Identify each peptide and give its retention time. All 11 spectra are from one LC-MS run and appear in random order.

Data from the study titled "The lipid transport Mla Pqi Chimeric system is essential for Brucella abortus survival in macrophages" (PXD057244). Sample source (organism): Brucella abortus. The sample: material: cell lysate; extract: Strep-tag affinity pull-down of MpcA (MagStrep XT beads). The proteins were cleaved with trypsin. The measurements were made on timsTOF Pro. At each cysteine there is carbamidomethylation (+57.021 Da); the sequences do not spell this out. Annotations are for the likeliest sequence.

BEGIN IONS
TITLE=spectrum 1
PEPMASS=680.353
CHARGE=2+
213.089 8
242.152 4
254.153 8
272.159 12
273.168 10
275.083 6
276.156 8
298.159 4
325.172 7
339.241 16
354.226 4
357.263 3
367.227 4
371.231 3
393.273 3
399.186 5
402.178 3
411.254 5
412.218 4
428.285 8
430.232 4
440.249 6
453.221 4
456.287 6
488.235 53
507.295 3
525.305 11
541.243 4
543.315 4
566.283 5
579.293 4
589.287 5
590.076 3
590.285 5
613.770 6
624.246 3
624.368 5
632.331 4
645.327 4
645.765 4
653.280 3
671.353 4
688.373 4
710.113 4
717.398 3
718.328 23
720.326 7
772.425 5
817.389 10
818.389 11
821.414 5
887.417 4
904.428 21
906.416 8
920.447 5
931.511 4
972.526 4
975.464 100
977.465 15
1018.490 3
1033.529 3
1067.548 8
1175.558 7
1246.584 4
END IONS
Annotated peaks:
m/z 276.156: y2 +EK
m/z 488.235: y4 +PD
m/z 589.287: y5 +T
m/z 718.328: y6 +E
m/z 817.389: y7 +V
m/z 904.428: y8 +S
m/z 975.464: y9 +A
m/z 272.159: b3 +LAS
m/z 456.287: b5 +IA
m/z 543.315: b6 +S
m/z 579.293: y11-H2O++
m/z 254.153: b3-H2O
m/z 525.305: b6-H2O
m/z 624.368: b7-H2O
m/z 428.285: a5
m/z 671.353: precursor-H2O++
m/z 213.089: int PD
m/z 371.231: int IASV
Hits:
#1 LASIASVETPDEK (confident, 99%)
Elution time: 26.5 minutes

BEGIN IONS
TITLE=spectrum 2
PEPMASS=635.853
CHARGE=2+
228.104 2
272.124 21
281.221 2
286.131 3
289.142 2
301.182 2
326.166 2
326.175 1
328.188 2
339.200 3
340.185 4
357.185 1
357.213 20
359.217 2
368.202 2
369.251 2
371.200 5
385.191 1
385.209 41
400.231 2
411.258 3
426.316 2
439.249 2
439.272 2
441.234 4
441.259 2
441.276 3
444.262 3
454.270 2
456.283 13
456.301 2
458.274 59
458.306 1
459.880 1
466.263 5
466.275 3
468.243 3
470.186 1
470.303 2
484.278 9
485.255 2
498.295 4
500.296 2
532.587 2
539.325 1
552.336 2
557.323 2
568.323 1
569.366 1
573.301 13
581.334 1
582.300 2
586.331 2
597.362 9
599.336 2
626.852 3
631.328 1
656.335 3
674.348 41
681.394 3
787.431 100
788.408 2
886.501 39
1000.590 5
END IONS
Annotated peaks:
m/z 458.274: y4
m/z 573.301: y5 +D
m/z 674.348: y6 +T
m/z 787.431: y7 +I
m/z 886.501: y8 +V
m/z 500.296: y9++ +L
m/z 272.124: b3 +VGD
m/z 385.209: b4 +L
m/z 484.278: b5 +V
m/z 597.362: b6 +I
m/z 656.335: y6-H2O
m/z 466.263: b5-H2O
m/z 357.213: a4
m/z 456.283: a5
m/z 569.366: a6
m/z 626.852: precursor-H2O++
m/z 328.188: int DLV
Hits:
#1 VGDLVITDPSVR (confident, 99%)
Elution time: 32.7 minutes

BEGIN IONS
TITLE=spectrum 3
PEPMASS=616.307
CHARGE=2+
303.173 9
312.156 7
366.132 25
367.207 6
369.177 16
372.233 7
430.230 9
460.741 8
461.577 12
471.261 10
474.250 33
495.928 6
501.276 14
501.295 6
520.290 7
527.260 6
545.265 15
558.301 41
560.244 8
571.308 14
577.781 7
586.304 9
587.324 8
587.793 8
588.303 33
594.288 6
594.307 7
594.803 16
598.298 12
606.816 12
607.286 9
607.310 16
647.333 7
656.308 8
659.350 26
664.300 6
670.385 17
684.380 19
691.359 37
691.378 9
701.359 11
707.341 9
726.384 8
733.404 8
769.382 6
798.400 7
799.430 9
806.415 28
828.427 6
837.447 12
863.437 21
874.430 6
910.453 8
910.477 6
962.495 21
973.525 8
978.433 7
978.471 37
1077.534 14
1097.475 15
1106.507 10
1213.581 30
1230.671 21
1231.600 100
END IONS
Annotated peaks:
m/z 501.276: y4
m/z 558.301: y5 +G
m/z 659.350: y6 +T
m/z 806.415: y7 +F
m/z 863.437: y8 +G
m/z 978.471: y9 +D
m/z 1077.534: y10 +V
m/z 587.793: y11++ +P
m/z 369.177: b4
m/z 656.308: b7-H2O
m/z 607.310: precursor-H2O++
m/z 1231.600: precursor
m/z 312.156: int PVD
Hits:
#1 GPVDGFTGPQTR (confident, 99%)
Elution time: 22.7 minutes

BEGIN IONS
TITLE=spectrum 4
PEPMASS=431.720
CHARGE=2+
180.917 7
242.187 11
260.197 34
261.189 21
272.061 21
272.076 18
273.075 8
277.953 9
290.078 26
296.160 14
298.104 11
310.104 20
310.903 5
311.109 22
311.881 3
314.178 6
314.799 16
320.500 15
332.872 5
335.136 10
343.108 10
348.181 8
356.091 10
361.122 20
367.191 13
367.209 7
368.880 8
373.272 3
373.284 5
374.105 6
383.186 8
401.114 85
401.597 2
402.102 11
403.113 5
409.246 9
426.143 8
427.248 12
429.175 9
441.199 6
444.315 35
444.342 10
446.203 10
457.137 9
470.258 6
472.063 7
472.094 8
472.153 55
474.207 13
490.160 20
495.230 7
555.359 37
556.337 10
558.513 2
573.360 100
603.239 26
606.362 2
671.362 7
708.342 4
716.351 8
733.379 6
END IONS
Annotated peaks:
m/z 260.197: y2 +LK
m/z 373.284: y3 +I
m/z 444.315: y4 +A
m/z 573.360: y5 +E
m/z 733.379: y6 +C
m/z 290.078: b2 +EC
m/z 490.160: b4 +EA
m/z 603.239: b5 +I
m/z 242.187: y2-H2O
m/z 555.359: y5-H2O
m/z 556.337: y5-NH3
m/z 716.351: y6-NH3
m/z 401.114: b3-H2O
m/z 472.153: b4-H2O
Hits:
#1 ECEAILK (confident, 99%)
Elution time: 17.0 minutes

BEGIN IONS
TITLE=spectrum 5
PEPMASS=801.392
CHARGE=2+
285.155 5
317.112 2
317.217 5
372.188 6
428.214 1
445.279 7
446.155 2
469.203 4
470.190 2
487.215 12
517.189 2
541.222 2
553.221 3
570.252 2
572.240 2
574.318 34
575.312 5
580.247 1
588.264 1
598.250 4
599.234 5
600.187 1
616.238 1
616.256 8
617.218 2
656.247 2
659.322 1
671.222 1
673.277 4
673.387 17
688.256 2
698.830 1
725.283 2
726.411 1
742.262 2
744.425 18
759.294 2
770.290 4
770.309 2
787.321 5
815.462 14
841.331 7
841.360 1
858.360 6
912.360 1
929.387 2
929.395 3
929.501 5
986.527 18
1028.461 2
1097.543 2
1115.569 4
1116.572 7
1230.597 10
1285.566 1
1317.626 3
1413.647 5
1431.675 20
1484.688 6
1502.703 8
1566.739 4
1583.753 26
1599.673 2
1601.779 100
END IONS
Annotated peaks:
m/z 317.217: y3 +AVK
m/z 445.279: y4 +Q
m/z 574.318: y5 +E
m/z 673.387: y6 +V
m/z 744.425: y7 +A
m/z 815.462: y8 +A
m/z 929.501: y9 +N
m/z 986.527: y10 +G
m/z 1115.569: y11 +E
m/z 1230.597: y12 +D
m/z 1317.626: y13 +S
m/z 659.322: y13++
m/z 1431.675: y14 +N
m/z 1502.703: y15 +A
m/z 285.155: b3 +VAN
m/z 372.188: b4 +S
m/z 487.215: b5 +D
m/z 616.256: b6 +E
m/z 673.277: b7 +G
m/z 787.321: b8 +N
m/z 858.360: b9 +A
m/z 929.395: b10 +A
m/z 1028.461: b11 +V
m/z 1285.566: b13 +EQ
m/z 726.411: y7-H2O
m/z 1413.647: y14-H2O
m/z 1484.688: y15-H2O
m/z 469.203: b5-H2O
m/z 470.190: b5-NH3
m/z 598.250: b6-H2O
m/z 599.234: b6-NH3
m/z 656.247: b7-NH3
m/z 770.290: b8-NH3
m/z 841.331: b9-NH3
m/z 912.360: b10-NH3
m/z 588.264: a6
m/z 1601.779: precursor
m/z 317.112: int NSD
m/z 428.214: int AVEQ
Hits:
#1 VANSDEGNAAVEQAVK (confident, 99%)
Elution time: 18.3 minutes

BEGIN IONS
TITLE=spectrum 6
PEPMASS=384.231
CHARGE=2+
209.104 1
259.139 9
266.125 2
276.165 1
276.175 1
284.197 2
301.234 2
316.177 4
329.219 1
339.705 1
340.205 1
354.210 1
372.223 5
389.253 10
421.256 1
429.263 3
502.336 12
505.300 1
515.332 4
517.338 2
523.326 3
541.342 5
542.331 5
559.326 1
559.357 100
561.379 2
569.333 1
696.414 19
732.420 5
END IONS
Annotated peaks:
m/z 276.165: y2 +TR
m/z 389.253: y3 +I
m/z 502.336: y4 +L
m/z 559.357: y5 +G
m/z 696.414: y6 +H
m/z 209.104: b2 +AH
m/z 266.125: b3 +G
m/z 259.139: y2-NH3
m/z 372.223: y3-NH3
m/z 541.342: y5-H2O
m/z 542.331: y5-NH3
m/z 339.705: y6-H2O++
m/z 340.205: y6-NH3++
m/z 284.197: int GLI
m/z 421.256: int HGLI
Hits:
#1 AHGLITR (confident, 99%)
Elution time: 10.1 minutes

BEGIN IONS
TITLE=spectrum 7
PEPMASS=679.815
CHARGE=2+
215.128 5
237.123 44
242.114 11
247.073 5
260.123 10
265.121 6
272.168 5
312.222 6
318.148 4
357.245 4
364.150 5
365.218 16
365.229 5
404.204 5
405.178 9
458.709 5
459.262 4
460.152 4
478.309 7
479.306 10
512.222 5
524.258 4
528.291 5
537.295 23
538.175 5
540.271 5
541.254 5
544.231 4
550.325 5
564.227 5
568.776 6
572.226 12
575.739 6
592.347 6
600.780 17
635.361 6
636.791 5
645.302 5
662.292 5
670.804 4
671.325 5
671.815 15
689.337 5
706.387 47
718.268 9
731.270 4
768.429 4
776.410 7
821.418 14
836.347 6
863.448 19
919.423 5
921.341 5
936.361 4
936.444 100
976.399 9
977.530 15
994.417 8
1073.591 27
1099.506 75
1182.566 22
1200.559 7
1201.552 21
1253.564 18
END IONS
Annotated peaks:
m/z 365.218: y3 +FAK
m/z 478.309: y4 +I
m/z 592.347: y5 +N
m/z 706.387: y6 +N
m/z 821.418: y7 +D
m/z 936.444: y8 +D
m/z 1099.506: y9 +Y
m/z 1200.559: y10 +T
m/z 600.780: y10++
m/z 260.123: b3 +SAT
m/z 994.417: b9
m/z 919.423: y8-NH3
m/z 541.254: y9-H2O++
m/z 1182.566: y10-H2O
m/z 1253.564: y11-H2O
m/z 242.114: b3-H2O
m/z 405.178: b4-H2O
m/z 976.399: b9-H2O
m/z 670.804: precursor-H2O++
m/z 237.123: int TY-CO
m/z 265.121: int TY
Hits:
#1 SATYDDNNIFAK (confident, 99%)
Elution time: 26.7 minutes

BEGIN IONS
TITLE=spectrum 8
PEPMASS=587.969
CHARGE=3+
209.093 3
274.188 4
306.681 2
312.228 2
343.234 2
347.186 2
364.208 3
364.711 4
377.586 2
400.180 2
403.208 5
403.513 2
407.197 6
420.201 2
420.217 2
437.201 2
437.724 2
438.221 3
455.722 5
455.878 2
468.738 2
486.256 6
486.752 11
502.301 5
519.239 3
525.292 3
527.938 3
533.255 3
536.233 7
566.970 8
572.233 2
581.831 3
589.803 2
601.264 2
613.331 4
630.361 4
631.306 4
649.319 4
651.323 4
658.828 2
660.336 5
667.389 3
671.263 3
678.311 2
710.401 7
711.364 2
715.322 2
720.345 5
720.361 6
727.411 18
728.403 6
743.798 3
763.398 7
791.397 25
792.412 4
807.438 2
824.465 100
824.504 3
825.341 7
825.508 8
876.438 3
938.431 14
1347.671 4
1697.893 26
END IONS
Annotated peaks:
m/z 274.188: y2 +VR
m/z 502.301: y4 +VE
m/z 630.361: y5 +Q
m/z 727.411: y6 +P
m/z 364.208: y6++
m/z 824.465: y7 +P
m/z 486.256: y8++ +M[+15.9949]
m/z 407.197: b3 +YDK
m/z 536.233: b4 +E
m/z 649.319: b5 +I
m/z 720.361: b6 +A
m/z 791.397: b7 +A
m/z 938.431: b8 +M[+15.9949]
m/z 613.331: y5-NH3
m/z 306.681: y5-H2O++
m/z 807.438: y7-NH3
m/z 631.306: b5-H2O
m/z 763.398: a7
Hits:
#1 YDKEIAAM[+15.9949]PPQVEVR (confident, 99%)
Elution time: 25.3 minutes

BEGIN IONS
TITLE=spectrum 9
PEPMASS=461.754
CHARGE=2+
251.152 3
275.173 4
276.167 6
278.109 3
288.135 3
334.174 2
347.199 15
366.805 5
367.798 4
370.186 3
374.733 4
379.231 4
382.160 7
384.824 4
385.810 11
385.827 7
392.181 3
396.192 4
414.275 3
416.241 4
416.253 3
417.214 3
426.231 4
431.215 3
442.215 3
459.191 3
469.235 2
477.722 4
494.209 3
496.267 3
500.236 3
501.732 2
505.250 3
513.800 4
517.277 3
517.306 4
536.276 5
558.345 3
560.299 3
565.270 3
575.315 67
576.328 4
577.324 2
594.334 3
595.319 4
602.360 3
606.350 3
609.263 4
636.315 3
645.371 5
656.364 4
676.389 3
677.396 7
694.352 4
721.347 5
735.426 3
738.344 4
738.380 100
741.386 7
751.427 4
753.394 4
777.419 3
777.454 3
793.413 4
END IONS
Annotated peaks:
m/z 276.167: y2 +TR
m/z 575.315: y5 +DLA
m/z 738.380: y6 +Y
m/z 426.231: y7++ +I
m/z 721.347: y6-NH3
m/z 392.181: int IYD
Hits:
#1 AIYDLATR (confident, 99%)
Elution time: 26.5 minutes

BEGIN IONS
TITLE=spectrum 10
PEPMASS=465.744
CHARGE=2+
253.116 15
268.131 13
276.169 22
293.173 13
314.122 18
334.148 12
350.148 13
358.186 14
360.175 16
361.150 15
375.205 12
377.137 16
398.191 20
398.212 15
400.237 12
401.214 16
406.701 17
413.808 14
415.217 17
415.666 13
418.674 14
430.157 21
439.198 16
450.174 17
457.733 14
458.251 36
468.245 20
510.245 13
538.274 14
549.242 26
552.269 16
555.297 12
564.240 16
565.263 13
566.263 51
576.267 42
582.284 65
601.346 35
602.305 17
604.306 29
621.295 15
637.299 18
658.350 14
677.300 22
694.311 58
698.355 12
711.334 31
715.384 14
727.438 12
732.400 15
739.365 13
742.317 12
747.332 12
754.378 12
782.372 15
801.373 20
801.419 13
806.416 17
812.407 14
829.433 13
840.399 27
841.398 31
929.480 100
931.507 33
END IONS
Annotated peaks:
m/z 601.346: y5
m/z 715.384: y6 +N
m/z 829.433: y7 +N
m/z 415.217: y7++
m/z 566.263: b5
m/z 637.299: b6 +A
m/z 276.169: y2-H2O
m/z 698.355: y6-NH3
m/z 812.407: y7-NH3
m/z 406.701: y7-NH3++
m/z 450.174: b4-NH3
m/z 549.242: b5-NH3
m/z 538.274: a5
Hits:
#1 TNNHVAFK (confident, 98%)
Elution time: 9.2 minutes

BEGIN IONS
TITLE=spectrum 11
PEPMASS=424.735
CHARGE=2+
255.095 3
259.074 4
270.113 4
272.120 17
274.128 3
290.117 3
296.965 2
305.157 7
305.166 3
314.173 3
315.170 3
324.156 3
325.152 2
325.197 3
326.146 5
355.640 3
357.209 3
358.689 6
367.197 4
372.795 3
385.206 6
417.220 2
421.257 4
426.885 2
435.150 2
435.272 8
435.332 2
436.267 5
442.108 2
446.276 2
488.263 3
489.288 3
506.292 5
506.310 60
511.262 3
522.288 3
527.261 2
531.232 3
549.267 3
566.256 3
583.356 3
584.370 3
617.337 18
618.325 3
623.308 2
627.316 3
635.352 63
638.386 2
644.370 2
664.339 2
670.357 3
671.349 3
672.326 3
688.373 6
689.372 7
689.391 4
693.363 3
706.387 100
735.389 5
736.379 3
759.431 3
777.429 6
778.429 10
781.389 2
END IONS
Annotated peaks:
m/z 435.272: y3 +LFR
m/z 506.310: y4 +A
m/z 635.352: y5 +E
m/z 706.387: y6 +A
m/z 777.429: y7 +A
m/z 305.157: y2-NH3
m/z 489.288: y4-NH3
m/z 617.337: y5-H2O
m/z 618.325: y5-NH3
m/z 688.373: y6-H2O
m/z 325.152: b4-H2O
m/z 314.173: int EAL
m/z 385.206: int AEAL
Hits:
#1 AAAEALFR (confident, 99%)
Elution time: 25.6 minutes